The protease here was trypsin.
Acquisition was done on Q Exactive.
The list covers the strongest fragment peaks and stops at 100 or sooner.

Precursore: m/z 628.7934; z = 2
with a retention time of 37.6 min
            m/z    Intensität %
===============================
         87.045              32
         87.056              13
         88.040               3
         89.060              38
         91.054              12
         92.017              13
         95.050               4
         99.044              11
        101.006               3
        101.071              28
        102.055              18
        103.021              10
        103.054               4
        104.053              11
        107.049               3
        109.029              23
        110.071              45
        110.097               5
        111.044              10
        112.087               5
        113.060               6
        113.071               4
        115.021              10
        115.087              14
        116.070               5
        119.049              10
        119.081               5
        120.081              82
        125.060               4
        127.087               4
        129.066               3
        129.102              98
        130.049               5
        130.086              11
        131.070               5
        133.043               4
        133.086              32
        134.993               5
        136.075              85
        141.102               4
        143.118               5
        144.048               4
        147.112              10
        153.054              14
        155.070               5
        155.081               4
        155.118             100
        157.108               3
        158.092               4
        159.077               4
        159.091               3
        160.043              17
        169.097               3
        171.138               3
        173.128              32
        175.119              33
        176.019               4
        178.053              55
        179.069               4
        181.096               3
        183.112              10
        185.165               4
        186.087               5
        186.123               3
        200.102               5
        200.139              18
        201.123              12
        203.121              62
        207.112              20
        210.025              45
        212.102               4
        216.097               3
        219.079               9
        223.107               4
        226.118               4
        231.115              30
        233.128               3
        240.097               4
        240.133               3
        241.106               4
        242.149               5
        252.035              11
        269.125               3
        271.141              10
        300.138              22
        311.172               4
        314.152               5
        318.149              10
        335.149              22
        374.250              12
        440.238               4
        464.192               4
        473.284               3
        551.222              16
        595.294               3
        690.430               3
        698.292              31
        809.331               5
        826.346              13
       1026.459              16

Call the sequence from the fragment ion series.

With a charge of 2+, the precursor at m/z 628.7934 amounts to 1255.572 Da as a neutral molecule.

y series read C-terminus first; origin at water plus a proton (19.018):
y1 175.119: +156.101 = R
y2 335.149: +160.030 = C(+57.02)
y3 464.192: +129.043 = E
y4 551.222: +87.030 = S
y5 698.292: +147.070 = F
y6 826.346: +128.054 = Q
y8 1026.459: +200.113 = a gap that fits L/I + S, or T + V (order open)
The whole peptide (MH+) lies 230.12 above the last y ion, matching a gap that fits M + V (order open)

With a proton (1.007) as the starting point, the b ladder from the N-terminus reads:
b2 231.115: +230.108 = a gap that fits E + T, or M + V (order open)
b3 318.149: +87.034 = S

Across the two ladders, b 318.149 to the complement of y 826.346: 113.09 = L/I

These steps get as far as [gap 230.108]SLQFSEC[Carbamidomethyl]R, leaving the gaps open. I and L are not distinguished.

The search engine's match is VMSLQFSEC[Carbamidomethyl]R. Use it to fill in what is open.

Gap 230.108 -> VM (230.109)
Whole peptide: calculated 1255.569 Da, measured 1255.572.

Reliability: confident, 99%
Fragment assignments:
- y1 +R, 175.119
- y2 +C[Carbamidomethyl], 335.149
- y3 +E, 464.192
- y4 +S, 551.222
- y5 +F, 698.292
- y6 +Q, 826.346
- y8 +SL, 1026.459
- b2 +VM, 231.115
- b3 +S, 318.149
- y1-18, 157.108
- y1-17, 158.092
- y6-17, 809.331
- b3-18, 300.138
- a2, 203.121
- Q immonium, 101.071
- E immonium, 102.055
- M immonium, 104.053
- R-17 immonium, 112.087
- F immonium, 120.081
- C(cam) immonium, 133.043